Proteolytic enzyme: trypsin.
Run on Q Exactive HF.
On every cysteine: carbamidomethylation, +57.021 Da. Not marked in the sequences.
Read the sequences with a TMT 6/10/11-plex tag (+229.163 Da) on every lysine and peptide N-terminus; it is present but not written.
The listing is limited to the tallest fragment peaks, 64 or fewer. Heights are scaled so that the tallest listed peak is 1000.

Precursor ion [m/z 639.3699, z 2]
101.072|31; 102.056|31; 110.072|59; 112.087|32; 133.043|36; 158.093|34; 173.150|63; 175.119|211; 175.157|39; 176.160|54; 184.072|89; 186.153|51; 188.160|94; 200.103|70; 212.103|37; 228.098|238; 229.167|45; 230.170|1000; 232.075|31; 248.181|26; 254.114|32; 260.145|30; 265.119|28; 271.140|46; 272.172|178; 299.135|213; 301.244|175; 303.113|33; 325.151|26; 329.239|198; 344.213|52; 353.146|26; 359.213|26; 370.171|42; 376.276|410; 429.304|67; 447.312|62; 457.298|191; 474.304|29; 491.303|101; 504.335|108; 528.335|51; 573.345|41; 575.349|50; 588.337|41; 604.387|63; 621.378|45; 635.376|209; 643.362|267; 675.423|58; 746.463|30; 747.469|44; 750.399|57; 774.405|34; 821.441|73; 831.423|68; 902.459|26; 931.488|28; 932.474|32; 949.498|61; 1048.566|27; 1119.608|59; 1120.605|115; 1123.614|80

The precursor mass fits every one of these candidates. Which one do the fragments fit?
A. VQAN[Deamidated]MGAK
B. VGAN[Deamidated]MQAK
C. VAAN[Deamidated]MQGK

Select A (VQAN[Deamidated]MGAK). Series b and y, matched ions: 14 for A, 8 for B and 4 for C.

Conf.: 0.99
Fragment ions:
101.072	Q immonium
230.170	cleaved tag
301.244	a1
329.239	b1
376.276	y1
429.304	a2
447.312	y2
457.298	b2
504.335	y3
528.335	b3
635.376	y4
643.362	b4
750.399	y5
774.405	b5
821.441	y6
831.423	b6
902.459	b7
932.474	y7-NH3
949.498	y7